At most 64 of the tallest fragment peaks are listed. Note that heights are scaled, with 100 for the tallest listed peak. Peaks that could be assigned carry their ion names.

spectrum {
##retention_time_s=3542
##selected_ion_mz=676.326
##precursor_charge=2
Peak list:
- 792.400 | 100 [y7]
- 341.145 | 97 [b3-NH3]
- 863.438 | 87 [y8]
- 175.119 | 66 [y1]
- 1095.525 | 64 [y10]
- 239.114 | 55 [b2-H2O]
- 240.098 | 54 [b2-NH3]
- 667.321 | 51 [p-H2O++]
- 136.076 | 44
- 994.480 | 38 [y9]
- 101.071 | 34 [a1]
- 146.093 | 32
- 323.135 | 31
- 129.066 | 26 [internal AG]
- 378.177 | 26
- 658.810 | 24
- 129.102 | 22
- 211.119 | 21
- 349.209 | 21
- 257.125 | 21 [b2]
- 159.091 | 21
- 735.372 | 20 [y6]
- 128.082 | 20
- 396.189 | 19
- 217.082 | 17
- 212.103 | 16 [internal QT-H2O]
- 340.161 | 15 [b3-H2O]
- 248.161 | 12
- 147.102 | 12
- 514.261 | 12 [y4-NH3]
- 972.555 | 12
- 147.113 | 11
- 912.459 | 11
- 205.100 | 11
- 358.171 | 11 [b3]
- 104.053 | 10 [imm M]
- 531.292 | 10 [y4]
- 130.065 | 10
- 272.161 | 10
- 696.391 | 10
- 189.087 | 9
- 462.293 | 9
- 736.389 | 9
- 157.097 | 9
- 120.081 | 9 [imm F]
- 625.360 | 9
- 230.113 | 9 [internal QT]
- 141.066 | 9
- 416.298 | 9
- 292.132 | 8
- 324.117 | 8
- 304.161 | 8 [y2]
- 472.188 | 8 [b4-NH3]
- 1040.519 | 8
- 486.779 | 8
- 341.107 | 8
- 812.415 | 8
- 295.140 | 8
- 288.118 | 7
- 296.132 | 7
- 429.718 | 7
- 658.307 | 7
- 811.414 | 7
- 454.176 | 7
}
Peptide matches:
  QQTMAGGFNIER | almost certain, 99%
Formula: C56H90N18O19S
Theoretical neutral mass: 1350.6350 Da
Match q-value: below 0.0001
Measured neutral mass: 1350.637 Da
Residues the ladder does not order: G7-F8, N9-I10
Further peaks fit a co-eluting peptide: KQQEWGTQGATDAYLTTK, charge 3, m/z 676.00; its peaks: 147.113 is y1 | 248.161 is y2 | 349.209 is y3 | 462.293 is y4 | 625.360 is y5 | 696.391 is y6 | 1040.519 is y10

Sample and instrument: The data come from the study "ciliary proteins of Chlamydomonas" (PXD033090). The sample is from Chlamydomonas reinhardtii. The study asks how different transition zone proteins control the protein composition of cilia in Chlamydomonas reinhardtii. Cilia were isolated from wild type and three transition zone mutants (tctn1, cep290, nphp4) and profiled by label-free proteomics. The peptides result from digestion with trypsin. The mass spectrometer used was Q Exactive HF, with HCD as the fragmentation method.